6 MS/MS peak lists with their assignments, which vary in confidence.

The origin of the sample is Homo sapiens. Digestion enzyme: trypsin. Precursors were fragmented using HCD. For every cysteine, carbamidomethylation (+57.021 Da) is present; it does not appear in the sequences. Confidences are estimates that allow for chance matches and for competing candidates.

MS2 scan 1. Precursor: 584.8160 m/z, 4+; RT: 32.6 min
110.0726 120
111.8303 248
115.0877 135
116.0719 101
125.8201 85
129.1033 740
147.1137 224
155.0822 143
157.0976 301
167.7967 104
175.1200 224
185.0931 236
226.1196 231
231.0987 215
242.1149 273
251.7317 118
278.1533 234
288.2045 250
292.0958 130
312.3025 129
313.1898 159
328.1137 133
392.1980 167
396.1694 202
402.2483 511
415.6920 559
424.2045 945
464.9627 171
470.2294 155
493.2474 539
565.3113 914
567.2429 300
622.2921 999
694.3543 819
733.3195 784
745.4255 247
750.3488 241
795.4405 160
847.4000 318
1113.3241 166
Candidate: SPGVEKPIVKPTAGAGPQETNMK [strong, 90%]
Molecular formula: C101H170N28O33S; Explained intensity: 59%; Bonds covered: 10 of 22; Neutral mass: 2335.235 Da; Residues whose order the peaks leave open: S1-P2, V4-E5, K6-G16
Peak assignments:
mz,ion
147.11,y1
278.15,y2
392.20,y3
493.25,y4
622.29,y5
750.35,y6
847.40,y7
424.20,y7²⁺
185.09,b2
242.11,b3
470.23,b5
745.43,b16²⁺
129.10,y1-H2O
733.32,y6-NH3
415.69,y7-NH3²⁺
157.10,a2
155.08,int. PG
226.12,int. PQ
231.10,int. ET

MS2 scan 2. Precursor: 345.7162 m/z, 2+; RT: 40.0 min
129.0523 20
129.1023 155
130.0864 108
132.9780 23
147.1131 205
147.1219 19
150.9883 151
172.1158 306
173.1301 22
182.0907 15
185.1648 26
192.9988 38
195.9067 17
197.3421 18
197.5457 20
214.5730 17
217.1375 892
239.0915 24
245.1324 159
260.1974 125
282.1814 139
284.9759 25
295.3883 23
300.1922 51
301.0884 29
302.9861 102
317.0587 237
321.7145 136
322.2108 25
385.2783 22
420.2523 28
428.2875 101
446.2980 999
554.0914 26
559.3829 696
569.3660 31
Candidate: MLVSLK [strong, 90%]
Molecular formula: C31H59N7O8S; Explained intensity: 72%; Bonds covered: 4 of 5; Neutral mass: 689.418 Da; Residues whose order the peaks leave open: V3-S4
Peak assignments:
mz,ion
147.11,y1
260.20,y2
446.30,y4
559.38,y5
245.13,b2
129.10,y1-H2O
130.09,y1-NH3
428.29,y4-H2O
217.14,a2
282.18,int. LVS-H2O
300.19,int. LVS

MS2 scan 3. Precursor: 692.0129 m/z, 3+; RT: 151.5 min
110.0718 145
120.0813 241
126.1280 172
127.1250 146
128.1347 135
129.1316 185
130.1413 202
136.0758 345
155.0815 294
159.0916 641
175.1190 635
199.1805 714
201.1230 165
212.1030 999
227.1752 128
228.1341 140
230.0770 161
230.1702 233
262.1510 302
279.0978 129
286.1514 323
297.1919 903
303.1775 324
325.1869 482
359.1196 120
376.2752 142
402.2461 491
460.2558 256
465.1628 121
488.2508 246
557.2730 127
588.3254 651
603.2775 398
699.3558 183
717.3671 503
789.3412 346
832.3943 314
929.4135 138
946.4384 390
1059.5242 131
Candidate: IIPGGIYDADLNDEWVQR [weak, 50%]; else IIPGGIYN[+0.9840]ADLNDEWVQR [very weak, 35%]
More than one peptide fits the precursor and some of the fragments.
Neutral mass: 2073.017 Da
Peak assignments, taking the likeliest candidate:
mz,ion
175.12,y1
303.18,y2
402.25,y3
588.33,y4
717.37,y5
832.39,y6
946.44,y7
1059.52,y8
227.18,b2
286.15,y2-NH3
699.36,y5-H2O
929.41,y7-NH3
199.18,a2
155.08,int. PG
212.10,int. PGG
228.13,int. LN
230.08,int. ND
279.10,int. YD
325.19,int. IPGG
359.12,int. NDE
465.16,int. YDAD
488.25,int. PGGIY
603.28,int. PGGIYD
136.08,Y immonium
159.09,W immonium

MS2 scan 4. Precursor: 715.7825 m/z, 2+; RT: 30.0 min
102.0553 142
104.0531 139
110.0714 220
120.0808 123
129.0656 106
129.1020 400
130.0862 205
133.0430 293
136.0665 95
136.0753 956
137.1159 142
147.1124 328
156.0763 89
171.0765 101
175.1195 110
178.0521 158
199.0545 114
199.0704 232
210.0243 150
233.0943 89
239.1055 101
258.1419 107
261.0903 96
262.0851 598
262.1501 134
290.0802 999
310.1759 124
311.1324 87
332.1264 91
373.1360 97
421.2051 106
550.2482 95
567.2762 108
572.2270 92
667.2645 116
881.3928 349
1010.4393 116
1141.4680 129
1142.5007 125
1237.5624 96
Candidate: CEMEAQN[+0.9840]QEYK [moderate, 80%]; else CEMEAQ[+0.9840]NQEYK [very weak, 20%]
These differ only in where the modification sits.
Neutral mass: 1429.550 Da
Peak assignments, taking the likeliest candidate:
mz,ion
147.11,y1
310.18,y2
567.28,y4
881.39,y7
1010.44,y8
1141.47,y9
290.08,b2
129.10,y1-H2O
130.09,y1-NH3
421.21,y3-H2O
550.25,y4-NH3
133.04,a1
262.09,a2
233.09,int. EM-CO
261.09,int. EM
332.13,int. MEA
373.14,int. N[+0.9840]QE
102.06,E immonium
104.05,M immonium
136.08,Y immonium

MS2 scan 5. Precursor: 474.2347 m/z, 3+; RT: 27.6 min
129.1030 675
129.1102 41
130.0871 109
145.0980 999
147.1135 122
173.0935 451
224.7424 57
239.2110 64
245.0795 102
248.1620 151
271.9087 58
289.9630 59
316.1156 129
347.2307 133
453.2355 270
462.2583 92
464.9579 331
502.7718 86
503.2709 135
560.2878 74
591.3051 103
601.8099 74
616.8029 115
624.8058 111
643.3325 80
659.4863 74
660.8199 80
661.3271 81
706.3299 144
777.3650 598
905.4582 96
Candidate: TAEDVKADEDVTK [very strong, 99%]
Molecular formula: C58H97N15O26; Explained intensity: 78%; Bonds covered: 11 of 12; Neutral mass: 1419.682 Da; Residues whose order the peaks leave open: T1-A2
Peak assignments:
mz,ion
147.11,y1
248.16,y2
347.23,y3
462.26,y4
591.31,y5
706.33,y6
777.37,y7
905.46,y8
453.24,y8²⁺
502.77,y9²⁺
560.29,y10²⁺
624.81,y11²⁺
173.09,b2
129.10,y1-H2O
130.09,y1-NH3
145.10,a2
245.08,int. ED
316.12,int. AED

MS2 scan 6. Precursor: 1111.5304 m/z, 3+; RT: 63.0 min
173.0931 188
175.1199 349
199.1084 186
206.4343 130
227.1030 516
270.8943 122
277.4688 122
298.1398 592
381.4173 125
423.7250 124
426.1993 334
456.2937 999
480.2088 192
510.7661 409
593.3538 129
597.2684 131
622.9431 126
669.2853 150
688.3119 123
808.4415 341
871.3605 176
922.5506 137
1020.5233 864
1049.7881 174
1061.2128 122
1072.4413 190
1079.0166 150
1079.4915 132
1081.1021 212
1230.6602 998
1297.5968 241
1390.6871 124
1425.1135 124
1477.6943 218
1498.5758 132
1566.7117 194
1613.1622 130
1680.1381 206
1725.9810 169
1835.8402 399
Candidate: EAPEAQMQGELLEAPSSSSCPLPDQSHPALR [strong, 90%]
Molecular formula: C139H222N40O51S2; Explained intensity: 62%; Bonds covered: 9 of 30; Neutral mass: 3331.569 Da; Residues whose order the peaks leave open: E1-P3, E4-L12, E13-S19, P21-L22, P23-D24, Q25-S26, P28-L30
Peak assignments:
mz,ion
175.12,y1
456.29,y4
593.35,y5
808.44,y7
1020.52,y9
510.77,y9²⁺
1230.66,y11
1390.69,y12
298.14,b3
1297.60,b12
480.21,b5-H2O
173.09,a2
199.11,int. PE-CO
227.10,int. PE
426.20,int. PEAQ